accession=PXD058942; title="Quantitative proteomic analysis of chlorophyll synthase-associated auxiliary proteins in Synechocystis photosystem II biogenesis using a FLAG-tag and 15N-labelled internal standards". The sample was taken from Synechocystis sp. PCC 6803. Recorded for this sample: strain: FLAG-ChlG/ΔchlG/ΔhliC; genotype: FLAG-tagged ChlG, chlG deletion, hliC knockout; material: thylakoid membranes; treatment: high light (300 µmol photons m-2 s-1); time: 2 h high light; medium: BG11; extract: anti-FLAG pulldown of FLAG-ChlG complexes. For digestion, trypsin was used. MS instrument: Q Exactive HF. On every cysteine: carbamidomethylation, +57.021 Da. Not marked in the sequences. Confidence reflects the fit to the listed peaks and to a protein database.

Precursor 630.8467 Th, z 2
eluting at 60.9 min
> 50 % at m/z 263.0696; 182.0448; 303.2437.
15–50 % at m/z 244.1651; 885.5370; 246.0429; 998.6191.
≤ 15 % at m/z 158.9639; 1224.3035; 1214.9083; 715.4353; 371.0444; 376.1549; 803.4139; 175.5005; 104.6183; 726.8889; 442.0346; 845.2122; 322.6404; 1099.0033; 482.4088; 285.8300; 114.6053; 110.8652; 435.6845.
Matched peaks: [(244.17, "y2+"), (263.07, "b2+"), (376.15, "b3+"), (715.44, "y7+"), (885.54, "y9+"), (998.62, "y10+")]
Rank 1: DM[Oxidation]LGLASSLLPK
Certainty: 90%
Modified residues: oxidation on M2
Error: -0.5 ppm
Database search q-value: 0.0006
Protein match: CyanoQ (psbQ, P73048)
Protein positions: 85-96
Neutral mass: 1259.679 Da